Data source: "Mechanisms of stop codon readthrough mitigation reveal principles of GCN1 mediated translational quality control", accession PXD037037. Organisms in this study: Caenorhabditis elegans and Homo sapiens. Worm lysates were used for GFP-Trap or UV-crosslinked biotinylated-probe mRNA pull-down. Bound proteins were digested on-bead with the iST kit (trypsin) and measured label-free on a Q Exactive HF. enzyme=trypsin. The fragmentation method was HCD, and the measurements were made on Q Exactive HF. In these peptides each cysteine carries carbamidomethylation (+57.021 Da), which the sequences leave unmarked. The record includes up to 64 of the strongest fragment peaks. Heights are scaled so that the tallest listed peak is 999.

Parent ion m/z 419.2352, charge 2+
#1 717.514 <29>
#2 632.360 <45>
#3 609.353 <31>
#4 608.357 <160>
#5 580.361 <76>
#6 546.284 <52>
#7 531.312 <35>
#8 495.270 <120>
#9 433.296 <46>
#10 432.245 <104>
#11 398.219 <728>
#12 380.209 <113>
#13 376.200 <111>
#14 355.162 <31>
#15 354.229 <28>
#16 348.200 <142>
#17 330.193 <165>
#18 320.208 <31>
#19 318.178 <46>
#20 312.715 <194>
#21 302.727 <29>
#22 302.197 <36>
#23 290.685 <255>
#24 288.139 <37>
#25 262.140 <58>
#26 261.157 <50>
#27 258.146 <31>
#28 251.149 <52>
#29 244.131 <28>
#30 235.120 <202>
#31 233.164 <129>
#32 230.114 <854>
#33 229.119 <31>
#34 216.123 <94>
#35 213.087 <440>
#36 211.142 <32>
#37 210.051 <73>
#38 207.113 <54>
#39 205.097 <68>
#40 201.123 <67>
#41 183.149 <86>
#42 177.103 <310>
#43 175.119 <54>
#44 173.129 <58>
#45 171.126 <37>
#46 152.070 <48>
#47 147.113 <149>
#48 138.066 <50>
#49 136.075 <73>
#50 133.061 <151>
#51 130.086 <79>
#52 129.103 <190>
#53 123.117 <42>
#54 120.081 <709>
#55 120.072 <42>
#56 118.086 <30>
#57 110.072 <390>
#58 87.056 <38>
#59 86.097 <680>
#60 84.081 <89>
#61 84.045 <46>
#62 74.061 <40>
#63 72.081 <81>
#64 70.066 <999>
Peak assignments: {"70.07": "immonium P", "86.10": "immonium L/I", "87.06": "immonium N", "110.07": "immonium H", "120.08": "immonium F", "133.06": "y1", "183.15": "int PI-CO", "211.14": "int PI", "213.09": "y2-NH3", "230.11": "y2", "233.16": "a2", "235.12": "int HP", "251.15": "int LH", "261.16": "b2", "380.21": "b3-H2O", "398.22": "b3", "495.27": "b4", "580.36": "a5", "608.36": "b5"}
Shortlist: {"FLHPIPN": "highly likely"}
Molecular formula: C41H60N10O9; Calculated monoisotopic mass: 836.4545 Da; Bond coverage: 5 of 6; Protein: DeHydrogenases, Short chain (C30G12.2, Q09486); Species: Caenorhabditis elegans; Residues the ladder does not order: F1-L2